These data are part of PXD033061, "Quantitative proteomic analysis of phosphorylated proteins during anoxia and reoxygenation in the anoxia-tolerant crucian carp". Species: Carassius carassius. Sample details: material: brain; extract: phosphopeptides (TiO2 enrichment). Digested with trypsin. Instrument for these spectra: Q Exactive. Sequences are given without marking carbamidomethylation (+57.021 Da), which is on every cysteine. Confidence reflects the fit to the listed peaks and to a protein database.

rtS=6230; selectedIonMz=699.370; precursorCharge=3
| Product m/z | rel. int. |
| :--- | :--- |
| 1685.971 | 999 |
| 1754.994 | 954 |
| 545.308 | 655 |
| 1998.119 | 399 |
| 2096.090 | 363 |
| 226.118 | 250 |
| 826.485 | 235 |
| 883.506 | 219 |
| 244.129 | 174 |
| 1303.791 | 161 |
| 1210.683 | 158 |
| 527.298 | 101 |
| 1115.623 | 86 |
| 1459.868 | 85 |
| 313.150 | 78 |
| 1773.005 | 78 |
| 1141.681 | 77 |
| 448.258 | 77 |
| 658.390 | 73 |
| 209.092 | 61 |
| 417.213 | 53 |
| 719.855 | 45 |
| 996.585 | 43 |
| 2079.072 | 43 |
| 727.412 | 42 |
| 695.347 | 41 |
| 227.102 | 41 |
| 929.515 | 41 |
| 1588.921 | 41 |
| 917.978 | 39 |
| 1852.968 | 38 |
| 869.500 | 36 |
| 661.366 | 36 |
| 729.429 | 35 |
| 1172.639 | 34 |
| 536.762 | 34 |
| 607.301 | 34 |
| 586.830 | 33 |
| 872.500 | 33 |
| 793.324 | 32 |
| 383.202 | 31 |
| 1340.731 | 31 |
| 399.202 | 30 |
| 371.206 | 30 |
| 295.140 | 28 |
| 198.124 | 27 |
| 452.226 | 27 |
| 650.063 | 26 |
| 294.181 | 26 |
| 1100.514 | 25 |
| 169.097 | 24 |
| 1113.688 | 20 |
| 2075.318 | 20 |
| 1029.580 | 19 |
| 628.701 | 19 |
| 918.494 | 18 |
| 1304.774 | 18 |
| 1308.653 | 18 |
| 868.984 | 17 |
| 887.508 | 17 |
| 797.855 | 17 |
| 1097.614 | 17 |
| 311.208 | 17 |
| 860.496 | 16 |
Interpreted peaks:
294.18 y2 +FK
448.26 y4 +PG
545.31 y5 +P
658.39 y6 +L
729.43 y7 +A
826.49 y8 +P
883.51 y9 +G
996.59 y10 +L
1303.79 y13 +PPL
1459.87 y14 +R
1588.92 y15 +E
1685.97 y16 +P
1852.97 y17 +S(ph)
244.13 b2 +DK
793.32 b6
1100.51 b9 +PPL
607.30 b10++ +L
719.86 b13++ +GPA
1754.99 y17-H3PO4
917.98 y17-H2O++
226.12 b2-H2O
227.10 b2-NH3
313.15 b3-H3PO4
695.35 b6-H3PO4
1115.62 b10-H3PO4
1172.64 b11-H3PO4
586.83 b11-H3PO4++
1340.73 b13-H3PO4
727.41 b14-H3PO4++
2096.09 precursor
169.10 int. PA
383.20 int. PER
399.20 int. PPGF
Hits:
1) DKS(ph)PERPPLLGPALPPGFK, probability 99%
PTMs: phosphorylation on S3; Elemental formula: C94H151N24O28P; Theoretical neutral mass: 2095.0867 Da; Cleavages seen: 13 of 18; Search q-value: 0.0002; Stretches of unproven order: D1-K2, P7-L9, P16-G17, F18-K19